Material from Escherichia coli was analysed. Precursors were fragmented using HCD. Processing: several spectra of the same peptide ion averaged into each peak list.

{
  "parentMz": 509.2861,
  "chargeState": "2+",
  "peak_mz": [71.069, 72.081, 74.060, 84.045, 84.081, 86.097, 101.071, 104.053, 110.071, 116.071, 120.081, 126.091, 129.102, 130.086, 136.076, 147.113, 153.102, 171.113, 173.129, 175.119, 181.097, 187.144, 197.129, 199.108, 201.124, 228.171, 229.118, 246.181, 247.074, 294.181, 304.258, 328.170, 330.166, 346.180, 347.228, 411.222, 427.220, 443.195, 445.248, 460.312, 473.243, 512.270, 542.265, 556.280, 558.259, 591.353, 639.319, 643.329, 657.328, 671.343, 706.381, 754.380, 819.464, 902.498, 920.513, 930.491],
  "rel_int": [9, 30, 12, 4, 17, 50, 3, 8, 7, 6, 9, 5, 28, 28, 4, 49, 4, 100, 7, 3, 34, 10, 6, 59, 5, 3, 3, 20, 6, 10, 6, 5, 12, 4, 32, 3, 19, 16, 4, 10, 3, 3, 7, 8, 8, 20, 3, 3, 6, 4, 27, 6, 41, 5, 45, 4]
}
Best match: PTLDMLTVK
Probability correct: 0.99
Also possible: none found
Modifications: none
Formula: C45H80N10O14S
Share of listed intensity explained: 84%
Bonds covered: 8 of 8
Protein match: Succinate--CoA ligase [ADP-forming] subunit alpha (sucD, P0AGE9)
Protein positions: 101-109
Taxon: Escherichia coli
Fragment matches: 147.113 -> y1; 246.181 -> y2; 347.228 -> y3; 460.312 -> y4; 591.353 -> y5; 706.381 -> y6; 819.464 -> y7; 920.513 -> y8; 199.108 -> b2; 427.220 -> b4; 558.259 -> b5; 671.343 -> b6; 129.102 -> y1-H2O; 130.086 -> y1-NH3; 228.171 -> y2-H2O; 902.498 -> y8-H2O; 181.097 -> b2-H2O; 294.181 -> b3-H2O; 754.380 -> b7-H2O; 171.113 -> a2; 173.129 -> internal-TV-CO; 201.124 -> internal-TV; 229.118 -> internal-LD; 247.074 -> internal-DM; 328.170 -> internal-MLT-H2O; 330.166 -> internal-TLD; 346.180 -> internal-MLT; 445.248 -> internal-MLTV; 473.243 -> internal-LDML; 72.081 -> imm V; 74.060 -> imm T; 84.081 -> imm K-NH3; 86.097 -> imm L/I; 104.053 -> imm M